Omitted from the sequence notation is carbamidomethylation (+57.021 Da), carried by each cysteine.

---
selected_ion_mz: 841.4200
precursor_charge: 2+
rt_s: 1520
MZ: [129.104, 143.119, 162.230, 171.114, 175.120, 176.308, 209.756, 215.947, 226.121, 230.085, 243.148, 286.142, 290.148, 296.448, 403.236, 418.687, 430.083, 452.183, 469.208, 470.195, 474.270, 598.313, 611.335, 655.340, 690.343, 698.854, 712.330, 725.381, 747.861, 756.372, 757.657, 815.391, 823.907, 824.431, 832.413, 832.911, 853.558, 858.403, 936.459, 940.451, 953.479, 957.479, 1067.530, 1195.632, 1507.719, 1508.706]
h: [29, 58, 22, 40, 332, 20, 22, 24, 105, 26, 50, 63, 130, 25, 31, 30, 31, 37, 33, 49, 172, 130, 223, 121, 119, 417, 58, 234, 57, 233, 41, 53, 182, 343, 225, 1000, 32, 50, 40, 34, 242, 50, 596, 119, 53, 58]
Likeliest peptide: GLDSNKNEVNHAIDR (confident)
Explained intensity: 88% | Cleavages seen: 13 of 14 | From protein: Leucine-rich repeat-containing protein 1 (LRRC1, Q9BTT6) | Location: 505-519 | Measured neutral mass: 1680.825 Da | Residues the ladder does not order: G1-L2
Assignments:
143.119 a2+
171.114 b2+
175.120 y1+
243.148 internal-NK
286.142 b3+
290.148 y2+
403.236 y3+
469.208 b5-H2O+
470.195 b5-NH3+
474.270 y4+
598.313 y10++
611.335 y5+
655.340 y11++
690.343 y12-NH3++
698.854 y12++
712.330 b7-NH3+
725.381 y6+
747.861 y13-NH3++
756.372 y13++
824.431 y7+
832.413 parent-H2O++
832.911 parent-NH3++
858.403 b8+
936.459 y8-NH3+
940.451 b9-NH3+
953.479 y8+
957.479 b9+
1067.530 y9+
1195.632 y10+
1507.719 b14+

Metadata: The biological source of the sample is Homo sapiens. Digestion enzyme: trypsin. How were the ions fragmented? By HCD.